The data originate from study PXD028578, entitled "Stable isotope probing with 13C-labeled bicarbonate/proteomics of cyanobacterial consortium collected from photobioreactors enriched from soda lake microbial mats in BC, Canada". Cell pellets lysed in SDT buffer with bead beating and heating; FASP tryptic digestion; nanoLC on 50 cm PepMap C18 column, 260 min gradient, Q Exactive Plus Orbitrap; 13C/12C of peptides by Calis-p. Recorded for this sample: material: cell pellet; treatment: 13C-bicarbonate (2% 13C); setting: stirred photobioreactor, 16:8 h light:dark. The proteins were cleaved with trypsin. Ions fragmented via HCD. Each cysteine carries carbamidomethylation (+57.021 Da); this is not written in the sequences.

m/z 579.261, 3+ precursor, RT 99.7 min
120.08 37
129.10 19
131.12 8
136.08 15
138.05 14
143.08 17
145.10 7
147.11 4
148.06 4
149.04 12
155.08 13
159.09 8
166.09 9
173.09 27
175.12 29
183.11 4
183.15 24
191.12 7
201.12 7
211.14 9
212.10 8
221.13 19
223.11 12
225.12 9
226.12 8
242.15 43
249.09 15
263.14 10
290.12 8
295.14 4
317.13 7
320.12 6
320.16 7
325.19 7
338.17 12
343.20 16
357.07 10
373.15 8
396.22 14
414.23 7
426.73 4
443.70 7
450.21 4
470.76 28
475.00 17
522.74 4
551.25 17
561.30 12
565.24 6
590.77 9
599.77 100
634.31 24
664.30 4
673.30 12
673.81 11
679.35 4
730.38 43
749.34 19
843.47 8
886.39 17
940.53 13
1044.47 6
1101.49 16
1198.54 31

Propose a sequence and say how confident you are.
AAM(+15.99)TFPGGTHDCWIR - high

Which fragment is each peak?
[(120.08, "imm F"), (143.08, "b2"), (155.08, "int(PG)"), (159.09, "imm W"), (175.12, "y1"), (212.10, "int(PGG)"), (226.12, "b3-64"), (249.09, "int(M(+15.99)T)"), (290.12, "b3"), (320.12, "int(AM(+15.99)T)"), (373.15, "b4-18"), (443.70, "y6(2+)"), (450.21, "int(PGGTH)"), (522.74, "y8(2+)"), (551.25, "y9(2+)"), (565.24, "int(PGGTHD)"), (590.77, "y10-18(2+)"), (599.77, "y10(2+)"), (634.31, "y4"), (664.30, "y11-18(2+)"), (886.39, "y6"), (1044.47, "y8"), (1101.49, "y9"), (1198.54, "y10")]

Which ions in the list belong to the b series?
b2 and b3.

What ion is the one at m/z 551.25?
The peak at m/z 551.25 is the ion y9(2+), which here means the last 9 residues (GGTHDCWIR), charge 2+.